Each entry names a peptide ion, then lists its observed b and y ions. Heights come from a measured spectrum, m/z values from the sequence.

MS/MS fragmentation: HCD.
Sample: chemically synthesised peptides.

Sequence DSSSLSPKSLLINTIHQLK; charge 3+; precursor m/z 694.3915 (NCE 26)
147.113[909] "y1";
203.066[1818] "b2";
388.255[1818] "y3";
427.248[2727] "y7++";
483.790[1818] "y8++";
525.314[4546] "y4";
558.301[1818] "b11++";
638.398[2727] "y5";
722.388[909] "b14++";
739.446[3635] "y6";
752.964[4546] "y13++";
796.480[7271] "y14++";
853.022[3635] "y15++";
853.489[10000] "y7";
896.538[3635] "y16++";
911.489[909] "b17++";
940.054[3635] "y17++";
966.573[2727] "y8";
968.031[1818] "b18++";
1002.510[2727] "b10";
1115.594[4546] "b11"

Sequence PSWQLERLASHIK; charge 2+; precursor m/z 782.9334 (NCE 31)
147.113[1801] "y1";
185.092[700] "b2";
260.197[2900] "y2";
371.171[400] "b3";
397.256[1400] "y3";
484.288[1300] "y4";
499.230[1100] "b4";
541.293[700] "b9++";
555.325[500] "y5";
584.809[900] "b10++";
597.851[300] "y10++";
612.314[400] "b5";
653.339[10000] "b11++";
668.409[400] "y6";
690.891[1700] "y11++";
709.881[5200] "b12++";
734.407[1600] "y12++";
741.357[400] "b6";
824.510[900] "y7";
897.458[600] "b7";
953.553[1000] "y8";
1010.542[500] "b8";
1066.637[1400] "y9";
1081.579[2300] "b9";
1168.611[4299] "b10";
1194.695[900] "y10";
1305.670[3201] "b11";
1380.775[300] "y11";
1418.754[400] "b12";
1467.807[200] "y12"

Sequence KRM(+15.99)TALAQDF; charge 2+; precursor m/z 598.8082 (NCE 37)
166.086[10000] "y1";
281.113[4900] "y2";
285.203[900] "b2";
302.665[1899] "b5++";
359.207[2800] "b6++";
394.726[2000] "b7++";
409.172[700] "y3";
432.239[400] "b3";
458.755[1100] "b8++";
480.209[100] "y4";
516.269[2100] "b9++";
533.286[600] "b4";
604.324[2900] "b5";
717.408[3899] "b6";
788.445[3601] "b7";
916.503[900] "b8";
1031.530[300] "b9"

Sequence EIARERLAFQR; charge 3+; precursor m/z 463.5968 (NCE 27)
175.119[6569] "y1";
225.627[571] "y3++";
243.134[1143] "b2";
261.145[286] "y4++";
303.178[1714] "y2";
317.687[571] "y5++";
378.212[10000] "b6++";
395.738[8285] "y6++";
434.754[857] "b7++";
450.246[5997] "y3";
460.259[4857] "y7++";
470.272[1714] "b4";
521.283[6855] "y4";
543.806[4285] "b9++";
573.828[1714] "y9++";
599.315[2286] "b5";
607.836[8856] "b10++";
634.367[3713] "y5"

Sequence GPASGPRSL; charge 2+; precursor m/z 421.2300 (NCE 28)
132.102[100] "y1";
155.081[7500] "b2";
219.134[200] "y2";
226.119[3101] "b3";
313.151[1000] "b4";
355.683[200] "b8++";
370.172[400] "b5";
392.719[4199] "y8++";
472.288[2500] "y4";
529.309[5498] "y5";
616.341[10000] "y6";
623.326[100] "b7";
687.378[8701] "y7"